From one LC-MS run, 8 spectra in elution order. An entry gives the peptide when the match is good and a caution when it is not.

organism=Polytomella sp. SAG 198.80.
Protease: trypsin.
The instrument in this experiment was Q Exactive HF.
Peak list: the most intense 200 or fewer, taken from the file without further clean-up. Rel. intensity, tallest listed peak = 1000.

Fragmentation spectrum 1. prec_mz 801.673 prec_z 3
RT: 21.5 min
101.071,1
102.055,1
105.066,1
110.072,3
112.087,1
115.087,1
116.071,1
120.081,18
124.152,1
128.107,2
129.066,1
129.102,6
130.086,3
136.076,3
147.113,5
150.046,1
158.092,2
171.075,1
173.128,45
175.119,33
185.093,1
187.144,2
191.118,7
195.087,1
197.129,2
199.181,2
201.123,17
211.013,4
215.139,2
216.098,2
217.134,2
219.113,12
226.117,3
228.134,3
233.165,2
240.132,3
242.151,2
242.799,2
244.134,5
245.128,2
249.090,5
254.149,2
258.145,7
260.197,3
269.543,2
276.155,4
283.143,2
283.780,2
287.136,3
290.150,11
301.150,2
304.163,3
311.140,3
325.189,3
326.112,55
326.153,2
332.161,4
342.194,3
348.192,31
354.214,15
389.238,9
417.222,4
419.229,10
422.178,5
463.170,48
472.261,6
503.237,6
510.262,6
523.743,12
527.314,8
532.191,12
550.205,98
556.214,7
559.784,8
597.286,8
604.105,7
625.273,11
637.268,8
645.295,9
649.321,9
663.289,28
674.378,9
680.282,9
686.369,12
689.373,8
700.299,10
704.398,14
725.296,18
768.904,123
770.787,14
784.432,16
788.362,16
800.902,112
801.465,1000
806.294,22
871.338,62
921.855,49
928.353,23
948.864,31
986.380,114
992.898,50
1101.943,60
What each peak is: H immonium (110.07) | R-NH3 immonium (112.09) | F immonium (120.08) | Y immonium (136.08) | y1-NH3 (158.09) | a2 (173.13) | y1 (175.12) | int(FA-CO) (191.12) | int(HG) (195.09) | b2 (201.12) | int(TGG) (216.10) | int(FA) (219.11) | int(ATGG) (287.14) | int(FAA) (290.15) | int(AATG) (301.15) | y2 (326.11) | b3 (348.19) | b4 (419.23) | y3 (463.17) | b5-H2O (472.26) | y4-H2O (532.19) | y4 (550.21) | y5 (663.29) | y13^2 (770.79) | y6-NH3 (806.29) | y16^2 (871.34) | y17^2 (921.86) | y18-NH3^2 (948.86) | y7 (986.38) | y19^2 (992.90) | y21^2 (1101.94)
First choice: SIFAAATGGSHGSASDYC[Carbamidomethyl]LSHC[Trioxidation]R (prob. 90%)
Mods: carbamidomethylation on C18 and trioxidation on C22; Monoisotopic mass: 2402.0016 Da; Explained intensity: 35%; Protein: UspA domain-containing protein (PPAR00522_LOCUS14004, A0A7S0VC41)

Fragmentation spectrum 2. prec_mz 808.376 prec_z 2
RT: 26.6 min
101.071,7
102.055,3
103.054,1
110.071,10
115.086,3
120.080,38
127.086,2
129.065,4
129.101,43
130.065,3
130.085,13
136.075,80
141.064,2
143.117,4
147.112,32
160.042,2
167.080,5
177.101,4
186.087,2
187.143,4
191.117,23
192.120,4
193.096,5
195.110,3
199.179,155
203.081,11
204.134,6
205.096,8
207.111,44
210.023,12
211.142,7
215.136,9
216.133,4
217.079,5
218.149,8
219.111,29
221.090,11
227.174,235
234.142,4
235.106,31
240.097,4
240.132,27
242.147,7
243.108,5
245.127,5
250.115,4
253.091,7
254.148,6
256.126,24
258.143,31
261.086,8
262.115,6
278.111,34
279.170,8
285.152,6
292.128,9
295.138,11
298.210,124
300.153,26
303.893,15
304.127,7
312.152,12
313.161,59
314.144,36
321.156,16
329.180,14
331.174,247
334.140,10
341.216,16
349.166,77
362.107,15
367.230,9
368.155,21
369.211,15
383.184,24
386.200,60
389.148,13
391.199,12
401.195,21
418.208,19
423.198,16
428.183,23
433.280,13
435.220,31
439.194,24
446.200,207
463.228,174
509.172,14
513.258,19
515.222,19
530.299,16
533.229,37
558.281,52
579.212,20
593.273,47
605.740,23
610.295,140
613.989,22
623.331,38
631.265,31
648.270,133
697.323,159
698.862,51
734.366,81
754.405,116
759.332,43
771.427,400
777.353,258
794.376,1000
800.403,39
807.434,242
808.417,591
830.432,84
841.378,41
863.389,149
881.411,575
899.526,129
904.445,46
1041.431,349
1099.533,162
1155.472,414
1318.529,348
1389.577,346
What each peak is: F immonium (120.08) | y1-H2O (129.10) | y1-NH3 (130.09) | Y immonium (136.08) | y1 (147.11) | a2 (199.18) | int(AY-CO) (207.11) | b2 (227.17) | int(AY) (235.11) | int(YN-CO) (250.12) | int(FN) (262.12) | int(YN) (278.11) | b3 (298.21) | y2-H2O (331.17) | int(NC[Carbamidomethyl]S) (362.11) | y3-NH3 (446.20) | y3 (463.23) | b5-NH3 (558.28) | y4-NH3 (593.27) | y4 (610.30) | int(PSFNW[Oxidation]) (648.27) | y5 (697.32) | y6-NH3 (777.35) | y6 (794.38) | y7-H2O (863.39) | y7 (881.41) | y8 (1041.43) | y9 (1155.47) | y10 (1318.53) | y11 (1389.58)
First choice: LLAYNC[Carbamidomethyl]SPSFNW[Oxidation]K (prob. 75%)

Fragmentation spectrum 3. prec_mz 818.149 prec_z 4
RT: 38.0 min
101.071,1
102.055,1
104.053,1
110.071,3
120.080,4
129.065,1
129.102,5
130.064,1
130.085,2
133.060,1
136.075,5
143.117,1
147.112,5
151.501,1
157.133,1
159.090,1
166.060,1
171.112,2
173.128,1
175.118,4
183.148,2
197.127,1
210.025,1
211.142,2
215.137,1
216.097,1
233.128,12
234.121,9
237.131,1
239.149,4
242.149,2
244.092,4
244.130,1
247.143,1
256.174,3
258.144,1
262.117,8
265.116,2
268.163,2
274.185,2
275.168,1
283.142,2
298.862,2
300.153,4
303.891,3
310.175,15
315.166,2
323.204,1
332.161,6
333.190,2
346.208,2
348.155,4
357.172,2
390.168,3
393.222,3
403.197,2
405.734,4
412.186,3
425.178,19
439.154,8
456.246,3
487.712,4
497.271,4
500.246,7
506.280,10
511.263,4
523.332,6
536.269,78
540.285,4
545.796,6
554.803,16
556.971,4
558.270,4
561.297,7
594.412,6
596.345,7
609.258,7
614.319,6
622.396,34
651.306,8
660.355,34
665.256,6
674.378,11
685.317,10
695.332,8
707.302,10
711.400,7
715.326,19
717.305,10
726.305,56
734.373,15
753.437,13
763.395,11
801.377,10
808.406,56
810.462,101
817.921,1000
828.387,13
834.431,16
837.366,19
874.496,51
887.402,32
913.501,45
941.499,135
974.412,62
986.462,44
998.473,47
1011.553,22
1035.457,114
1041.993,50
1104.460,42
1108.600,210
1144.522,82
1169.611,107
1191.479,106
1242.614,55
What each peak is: Q immonium (101.07) | E immonium (102.06) | M immonium (104.05) | H immonium (110.07) | b2-NH3^2 (120.08) | y1-H2O (129.10) | y1-NH3 (130.09) | Y immonium (136.08) | y1 (147.11) | b2-NH3 (239.15) | int(GEG) (244.09) | b2 (256.17) | int(PIG) (268.16) | y2 (310.18) | int(LDQ) (357.17) | b8^2 (405.73) | int(HADD) (439.15) | y8^2 (487.71) | b5 (523.33) | y4 (536.27) | b6 (622.40) | b7 (753.44) | b8 (810.46) | b16^2 (828.39) | y7 (837.37) | a9 (913.50) | b9 (941.50) | y8 (974.41) | y18^2 (986.46) | y10 (1144.52) | b11 (1169.61)
First choice: VRPIGVMGMLDQGEGDDKLIAVHADDPEYK selected as M+1 (prob. 90%) or VRPIGVMGMLDQ[Deamidated]GEGDDKLIAVHADDPEYK (prob. 10%)
Mods: none; Monoisotopic mass: 3267.5904 Da; Explained intensity: 27%; Protein: inorganic diphosphatase (PPAR00522_LOCUS17144, A0A7S0YRN4)

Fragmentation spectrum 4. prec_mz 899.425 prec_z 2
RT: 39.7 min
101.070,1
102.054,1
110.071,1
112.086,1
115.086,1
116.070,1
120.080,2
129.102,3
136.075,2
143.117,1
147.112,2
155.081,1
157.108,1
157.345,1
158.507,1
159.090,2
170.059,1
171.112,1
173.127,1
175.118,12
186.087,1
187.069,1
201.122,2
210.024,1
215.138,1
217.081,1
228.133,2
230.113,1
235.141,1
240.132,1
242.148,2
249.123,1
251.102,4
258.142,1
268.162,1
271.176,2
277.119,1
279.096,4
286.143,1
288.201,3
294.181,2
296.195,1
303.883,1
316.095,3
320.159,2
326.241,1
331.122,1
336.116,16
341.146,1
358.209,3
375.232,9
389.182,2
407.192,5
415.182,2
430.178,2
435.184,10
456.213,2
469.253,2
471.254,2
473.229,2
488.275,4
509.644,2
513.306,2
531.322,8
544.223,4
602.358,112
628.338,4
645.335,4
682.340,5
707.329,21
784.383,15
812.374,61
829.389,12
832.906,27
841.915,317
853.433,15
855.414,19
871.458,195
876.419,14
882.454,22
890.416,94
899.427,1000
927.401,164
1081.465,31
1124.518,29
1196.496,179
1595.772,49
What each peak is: R-NH3 immonium (112.09) | Y immonium (136.08) | int(GP) (155.08) | y1-H2O (157.11) | int(SL-CO) (173.13) | y1 (175.12) | int(DA) (187.07) | int(SL) (201.12) | int(AGV) (228.13) | a2 (251.10) | y2-NH3 (271.18) | b2 (279.10) | y2 (288.20) | int(YGV) (320.16) | int(VLI) (326.24) | b3 (336.12) | int(GPDA) (341.15) | y3-NH3 (358.21) | y3 (375.23) | a4 (407.19) | b4 (435.18) | y5-H2O (513.31) | y5 (531.32) | y6 (602.36) | y13^2 (682.34) | a7 (784.38) | b7 (812.37) | y16-H2O^2 (832.91) | y16^2 (841.92) | y9 (871.46) | parent-H2O^2 (890.42) | parent^2 (899.43) | b8 (927.40) | b10 (1081.47) | b11 (1196.50)
First choice: DYGVLIEDGPDAGVSLR with a sodium ion in place of a proton (+21.982 Da) (unlocalised) (prob. 90%)
Protein: Peroxiredoxin (PPAR00522_LOCUS22015, A0A7S0YR55)

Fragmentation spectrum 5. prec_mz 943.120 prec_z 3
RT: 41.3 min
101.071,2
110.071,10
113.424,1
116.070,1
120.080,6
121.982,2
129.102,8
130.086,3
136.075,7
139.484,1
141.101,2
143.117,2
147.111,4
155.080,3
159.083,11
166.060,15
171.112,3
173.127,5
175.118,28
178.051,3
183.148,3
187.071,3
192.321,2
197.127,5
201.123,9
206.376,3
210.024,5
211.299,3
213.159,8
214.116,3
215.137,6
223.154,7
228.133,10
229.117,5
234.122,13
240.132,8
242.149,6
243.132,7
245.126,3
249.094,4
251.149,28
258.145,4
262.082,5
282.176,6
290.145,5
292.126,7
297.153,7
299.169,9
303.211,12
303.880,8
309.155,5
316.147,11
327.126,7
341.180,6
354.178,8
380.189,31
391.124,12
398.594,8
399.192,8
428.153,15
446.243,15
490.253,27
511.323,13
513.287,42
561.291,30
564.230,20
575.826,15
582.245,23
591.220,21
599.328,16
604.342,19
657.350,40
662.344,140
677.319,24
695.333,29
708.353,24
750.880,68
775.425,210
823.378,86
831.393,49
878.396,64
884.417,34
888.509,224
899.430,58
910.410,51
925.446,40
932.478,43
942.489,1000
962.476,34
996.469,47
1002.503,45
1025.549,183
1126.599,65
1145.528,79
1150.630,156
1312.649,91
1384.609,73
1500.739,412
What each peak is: Q immonium (101.07) | H immonium (110.07) | int(SI-CO) (173.13) | y1 (175.12) | int(DA) (187.07) | int(IT-H2O) (197.13) | int(SI) (201.12) | int(IT) (215.14) | a2 (223.15) | int(LD) (229.12) | int(IQ) (242.15) | b2 (251.15) | y2 (290.15) | int(DSI) (316.15) | b3 (380.19) | int(QDM[Oxidation]) (391.12) | y4 (490.25) | y9^2 (513.29) | y5 (561.29) | b5-H2O (564.23) | b5 (582.25) | y11^2 (599.33) | y6 (662.34) | b6-H2O (677.32) | b6 (695.33) | y14^2 (750.88) | y7 (775.43) | b7 (823.38) | y8 (888.51) | y18^2 (1002.50) | y9 (1025.55) | y10 (1126.60) | y14 (1500.74)
First choice: IHEDSIQDM[Oxidation]QISTDATHLITASLDR selected as M+1 (prob. 90%) or IHEDSIQDM[Oxidation]Q[Deamidated]ISTDATHLITASLDR (prob. 5%)
Mods: oxidation on M9; Monoisotopic mass: 2825.3502 Da; Explained intensity: 45%; Protein: Eukaryotic translation initiation factor 3 subunit I (PPAR00522_LOCUS12993, A0A7S0V0Y0)

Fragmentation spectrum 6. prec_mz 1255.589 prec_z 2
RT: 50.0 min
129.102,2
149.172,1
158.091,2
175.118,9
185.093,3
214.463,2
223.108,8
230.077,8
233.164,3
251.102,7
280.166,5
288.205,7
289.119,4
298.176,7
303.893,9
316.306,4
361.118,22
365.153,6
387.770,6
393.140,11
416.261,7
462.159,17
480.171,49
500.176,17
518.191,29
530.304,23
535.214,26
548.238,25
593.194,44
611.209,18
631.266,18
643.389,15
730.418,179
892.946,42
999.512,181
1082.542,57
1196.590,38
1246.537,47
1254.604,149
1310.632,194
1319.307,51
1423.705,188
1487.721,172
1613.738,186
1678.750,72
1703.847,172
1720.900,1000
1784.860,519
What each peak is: y1-NH3 (158.09) | y1 (175.12) | a2 (223.11) | b2 (251.10) | int(LPS-H2O) (280.17) | y2 (288.21) | int(LPS) (298.18) | int(NDM) (361.12) | int(YND) (393.14) | y3 (416.26) | b4-H2O (462.16) | b4 (480.17) | y4 (530.30) | b5-H2O (593.19) | b5 (611.21) | y5 (643.39) | y6 (730.42) | y16^2 (892.95) | y9 (999.51) | y11-CH4SO (1196.59) | y12-CH4SO (1310.63) | y13 (1487.72) | y16-CH4SO (1720.90)
First choice: SYNDMLPSILNNM[Oxidation]GPDSLNQLR selected as M+2 (prob. 90%)
Mods: oxidation on M13; Monoisotopic mass: 2507.1785 Da; Explained intensity: 56%; Protein: Nascent polypeptide-associated complex subunit beta (PPAR00522_LOCUS12989, A0A6U0WIK2)

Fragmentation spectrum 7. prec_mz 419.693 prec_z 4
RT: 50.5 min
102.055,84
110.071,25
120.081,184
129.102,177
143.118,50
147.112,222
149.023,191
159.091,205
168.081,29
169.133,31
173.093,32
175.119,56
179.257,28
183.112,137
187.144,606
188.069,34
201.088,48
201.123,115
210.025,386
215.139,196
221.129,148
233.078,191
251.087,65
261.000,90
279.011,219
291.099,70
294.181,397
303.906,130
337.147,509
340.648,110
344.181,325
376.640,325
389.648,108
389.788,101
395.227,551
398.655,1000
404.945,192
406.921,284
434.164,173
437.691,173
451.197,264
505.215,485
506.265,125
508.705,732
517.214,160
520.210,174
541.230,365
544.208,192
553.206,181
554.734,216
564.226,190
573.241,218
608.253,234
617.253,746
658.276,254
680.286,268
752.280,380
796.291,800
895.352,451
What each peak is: E immonium (102.06) | F immonium (120.08) | y1-H2O (129.10) | y1 (147.11) | W immonium (159.09) | a2 (187.14) | b2 (215.14) | y2 (294.18) | b3 (344.18) | y3 (395.23) | y4-H2O (506.27) | y8-NH3^2 (508.71) | y8^2 (517.21) | y10-H2O^2 (608.25) | y10^2 (617.25) | y11-NH3^2 (658.28) | b7 (796.29)
First choice: TLEVAEDVWAETFK with a calcium ion in place of two protons (+37.947 Da) (unlocalised) (prob. 90%)
Protein: Fructose-bisphosphate aldolase (PPAR00522_LOCUS4779, A0A7S0USX9)

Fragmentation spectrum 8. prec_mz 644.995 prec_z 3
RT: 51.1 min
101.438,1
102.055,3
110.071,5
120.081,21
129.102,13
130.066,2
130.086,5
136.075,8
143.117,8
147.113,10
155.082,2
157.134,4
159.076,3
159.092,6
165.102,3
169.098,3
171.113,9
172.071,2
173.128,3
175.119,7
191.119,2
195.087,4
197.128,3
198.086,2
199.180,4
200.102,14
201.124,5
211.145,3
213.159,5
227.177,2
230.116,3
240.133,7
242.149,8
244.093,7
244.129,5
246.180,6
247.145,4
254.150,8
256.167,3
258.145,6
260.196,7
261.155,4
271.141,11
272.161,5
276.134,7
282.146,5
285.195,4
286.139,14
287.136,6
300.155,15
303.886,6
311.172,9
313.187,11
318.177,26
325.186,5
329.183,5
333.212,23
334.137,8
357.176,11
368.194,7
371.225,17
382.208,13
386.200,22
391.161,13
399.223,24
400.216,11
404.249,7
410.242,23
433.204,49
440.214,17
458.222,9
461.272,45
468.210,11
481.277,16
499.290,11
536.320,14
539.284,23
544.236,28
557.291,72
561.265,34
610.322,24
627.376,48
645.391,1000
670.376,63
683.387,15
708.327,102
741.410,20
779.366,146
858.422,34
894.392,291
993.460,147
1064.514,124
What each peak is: E immonium (102.06) | F immonium (120.08) | y1-H2O (129.10) | y1-NH3 (130.09) | a2 (143.12) | y1 (147.11) | int(SA) (159.08) | b2 (171.11) | int(GN) (172.07) | int(AQ) (200.10) | int(VSA-H2O) (240.13) | int(QN[Deamidated]) (244.09) | y2-NH3 (244.13) | int(AIA) (256.17) | int(VSA) (258.15) | y2 (261.16) | int(AQA) (271.14) | a3 (272.16) | int(FQ) (276.13) | b3-H2O (282.15) | int(GEV) (286.14) | b3 (300.16) | int(IAQ) (313.19) | y3 (318.18) | int(DAF) (334.14) | int(AVDA) (357.18) | a4 (371.23) | int(FQN[Deamidated]) (391.16) | b4 (399.22) | y4 (433.20) | b6-H2O (539.28) | y5-NH3 (544.24) | b6 (557.29) | y5 (561.27) | b7 (670.38) | y6 (708.33) | b8 (741.41) | y7 (779.37) | y8 (894.39) | y9 (993.46)
First choice: LGEVSAIAQAVDAFQN[Deamidated]GNK (prob. 99%)
Mods: deamidation on N16; Monoisotopic mass: 1931.9589 Da; Explained intensity: 44%